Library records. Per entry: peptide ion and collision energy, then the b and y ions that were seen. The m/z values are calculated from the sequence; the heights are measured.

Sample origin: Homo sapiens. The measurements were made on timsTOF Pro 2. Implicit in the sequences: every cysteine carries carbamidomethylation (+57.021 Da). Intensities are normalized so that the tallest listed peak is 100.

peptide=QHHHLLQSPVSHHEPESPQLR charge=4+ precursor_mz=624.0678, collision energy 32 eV
447.74   100 b7^2+
600.35   51 y5
653.33   66 b5
826.44   42 y7
864.43   72 y15^2+
1229.60   36 y10

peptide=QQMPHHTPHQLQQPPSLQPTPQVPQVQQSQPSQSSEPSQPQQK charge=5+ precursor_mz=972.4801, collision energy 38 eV
406.72   65 y7^2+
500.28   52 y4
558.27   43 y10^2+
668.32   100 b11^2+
714.34   63 y13^2+
732.35   20 b12^2+
778.37   49 y14^2+
796.38   60 b13^2+
812.43   40 y7
844.91   58 b14^2+
893.43   57 b15^2+
941.47   30 y8
993.49   43 b17^2+
1028.50   60 y9
1057.52   89 b18^2+
1112.04   33 y20^2+
1115.53   36 y10
1156.57   39 b20^2+
1243.59   64 y11
1274.13   48 y23^2+
1318.66   60 b23^2+
1373.18   43 y25^2+
1427.68   38 y13
1591.75   12 b13

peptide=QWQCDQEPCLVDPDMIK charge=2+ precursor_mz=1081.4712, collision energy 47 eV
260.20   78 y2
443.20   69 b3
506.26   83 y4
603.23   54 b4
603.32   76 y5
718.26   78 b5
718.34   90 y6
817.41   100 y7
846.32   44 b6
930.50   41 y8
975.36   60 b7
1187.58   77 y10
1232.45   71 b9
1316.62   60 y11
1444.60   17 b11
1444.68   35 y12
1559.71   10 y13

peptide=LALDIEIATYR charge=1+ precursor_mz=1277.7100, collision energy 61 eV
413.24   100 b4
439.23   28 y3
526.32   86 b5
623.35   78 y5
655.37   22 b6
768.45   40 b7
865.48   60 y7

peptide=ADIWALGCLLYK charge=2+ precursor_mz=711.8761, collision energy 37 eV
300.16   37 b3
423.26   54 y3
486.23   36 b4
557.27   48 b5
670.36   36 b6
696.37   100 y5
753.40   65 y6
866.48   72 y7
937.52   63 y8
1000.49   35 b9
1123.60   24 y9
1236.68   31 y10